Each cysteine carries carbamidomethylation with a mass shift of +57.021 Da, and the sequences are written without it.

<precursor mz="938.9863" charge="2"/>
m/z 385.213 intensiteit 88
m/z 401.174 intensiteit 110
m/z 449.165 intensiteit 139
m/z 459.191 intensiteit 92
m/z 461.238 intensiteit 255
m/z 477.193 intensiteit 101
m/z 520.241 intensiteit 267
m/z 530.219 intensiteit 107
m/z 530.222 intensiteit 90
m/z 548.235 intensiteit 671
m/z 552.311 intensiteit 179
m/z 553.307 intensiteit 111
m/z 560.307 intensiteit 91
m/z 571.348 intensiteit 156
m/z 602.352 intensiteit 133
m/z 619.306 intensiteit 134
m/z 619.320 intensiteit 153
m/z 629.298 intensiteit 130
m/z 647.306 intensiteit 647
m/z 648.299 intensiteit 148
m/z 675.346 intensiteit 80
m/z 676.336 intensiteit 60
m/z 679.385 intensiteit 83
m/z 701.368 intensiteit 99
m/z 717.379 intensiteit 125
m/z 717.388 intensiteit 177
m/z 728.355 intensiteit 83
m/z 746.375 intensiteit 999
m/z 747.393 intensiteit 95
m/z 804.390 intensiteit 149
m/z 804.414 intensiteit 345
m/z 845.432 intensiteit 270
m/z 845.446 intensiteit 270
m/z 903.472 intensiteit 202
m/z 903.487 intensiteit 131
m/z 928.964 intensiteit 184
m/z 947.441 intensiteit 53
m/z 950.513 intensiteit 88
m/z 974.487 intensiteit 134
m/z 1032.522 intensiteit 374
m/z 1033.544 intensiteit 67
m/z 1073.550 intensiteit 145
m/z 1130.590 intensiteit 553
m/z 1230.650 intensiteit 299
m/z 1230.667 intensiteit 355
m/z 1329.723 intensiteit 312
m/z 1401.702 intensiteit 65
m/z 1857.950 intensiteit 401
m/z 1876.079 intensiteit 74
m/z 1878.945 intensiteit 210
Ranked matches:
- VADDFVVVEVSDNVELK (0.99)
PTMs: none | Precursor mass error: +6.1 ppm | Bond coverage: 9 of 16 | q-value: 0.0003
Fragment assignments:
m/z 385.213 intensiteit 88 [n/a]
m/z 401.174 intensiteit 110 [b4]
m/z 449.165 intensiteit 139 [int(ADDF)]
m/z 459.191 intensiteit 92 [n/a]
m/z 461.238 intensiteit 255 [int(DFVV)]
m/z 477.193 intensiteit 101 [n/a]
m/z 520.241 intensiteit 267 [a5]
m/z 530.219 intensiteit 107 [n/a]
m/z 530.222 intensiteit 90 [b5-18]
m/z 548.235 intensiteit 671 [b5]
m/z 552.311 intensiteit 179 [n/a]
m/z 553.307 intensiteit 111 [n/a]
m/z 560.307 intensiteit 91 [n/a]
m/z 571.348 intensiteit 156 [n/a]
m/z 602.352 intensiteit 133 [y5]
m/z 619.306 intensiteit 134 [a6]
m/z 619.320 intensiteit 153 [n/a]
m/z 629.298 intensiteit 130 [b6-18]
m/z 647.306 intensiteit 647 [b6]
m/z 648.299 intensiteit 148 [n/a]
m/z 675.346 intensiteit 80 [n/a]
m/z 676.336 intensiteit 60 [n/a]
m/z 679.385 intensiteit 83 [n/a]
m/z 701.368 intensiteit 99 [n/a]
m/z 717.379 intensiteit 125 [y6]
m/z 717.388 intensiteit 177 [n/a]
m/z 728.355 intensiteit 83 [b7-18]
m/z 746.375 intensiteit 999 [b7]
m/z 747.393 intensiteit 95 [n/a]
m/z 804.390 intensiteit 149 [n/a]
m/z 804.414 intensiteit 345 [y7]
m/z 845.432 intensiteit 270 [n/a]
m/z 845.446 intensiteit 270 [b8]
m/z 903.472 intensiteit 202 [y8]
m/z 903.487 intensiteit 131 [n/a]
m/z 928.964 intensiteit 184 [n/a]
m/z 947.441 intensiteit 53 [n/a]
m/z 950.513 intensiteit 88 [n/a]
m/z 974.487 intensiteit 134 [b9]
m/z 1032.522 intensiteit 374 [y9]
m/z 1033.544 intensiteit 67 [n/a]
m/z 1073.550 intensiteit 145 [b10]
m/z 1130.590 intensiteit 553 [n/a]
m/z 1230.650 intensiteit 299 [y11]
m/z 1230.667 intensiteit 355 [n/a]
m/z 1329.723 intensiteit 312 [y12]
m/z 1401.702 intensiteit 65 [n/a]
m/z 1857.950 intensiteit 401 [n/a]
m/z 1876.079 intensiteit 74 [n/a]
m/z 1878.945 intensiteit 210 [n/a]

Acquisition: The sample was digested using trypsin. MS used: timsTOF HT.